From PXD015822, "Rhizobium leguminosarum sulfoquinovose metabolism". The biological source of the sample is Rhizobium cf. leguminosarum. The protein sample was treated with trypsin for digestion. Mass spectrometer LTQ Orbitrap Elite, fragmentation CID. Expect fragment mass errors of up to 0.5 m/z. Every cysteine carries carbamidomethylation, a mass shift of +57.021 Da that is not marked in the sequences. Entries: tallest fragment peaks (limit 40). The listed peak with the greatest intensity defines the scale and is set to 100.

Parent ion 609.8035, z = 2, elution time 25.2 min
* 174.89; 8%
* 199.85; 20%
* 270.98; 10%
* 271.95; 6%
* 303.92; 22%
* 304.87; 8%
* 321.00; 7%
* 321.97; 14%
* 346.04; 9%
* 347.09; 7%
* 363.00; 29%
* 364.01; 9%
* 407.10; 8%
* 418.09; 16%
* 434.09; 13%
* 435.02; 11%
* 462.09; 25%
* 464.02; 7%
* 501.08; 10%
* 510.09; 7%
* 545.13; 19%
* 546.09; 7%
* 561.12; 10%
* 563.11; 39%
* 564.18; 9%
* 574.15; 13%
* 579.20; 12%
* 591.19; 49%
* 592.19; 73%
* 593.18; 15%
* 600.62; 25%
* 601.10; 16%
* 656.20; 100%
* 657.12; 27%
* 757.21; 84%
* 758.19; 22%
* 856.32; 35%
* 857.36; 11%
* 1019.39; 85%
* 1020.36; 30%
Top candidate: AQYVTPPAEDK
Assignment confidence: high, 99%
PTMs: none
Theoretical neutral mass: 1217.5928 Da
Precursor error: -0.3 ppm
Explained intensity: 68%
Cleavages seen: 5 of 10
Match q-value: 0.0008
Peak annotations:
b2	199.85
y5-H2O²⁺	270.98
b3-NH3	346.04
b3	363.00
b3+i	364.01
a4	434.09
y4 or b4	462.09
y9-H2O²⁺	501.08
y9²⁺	510.09
b5-H2O	545.13
b5	563.11
b5+i	564.18
y10²⁺	574.15
precursor-H2O²⁺	600.62
y6	656.20
y6+i	657.12
y7	757.21
y7+i	758.19
y8	856.32
y8+i	857.36
y9	1019.39
y9+i	1020.36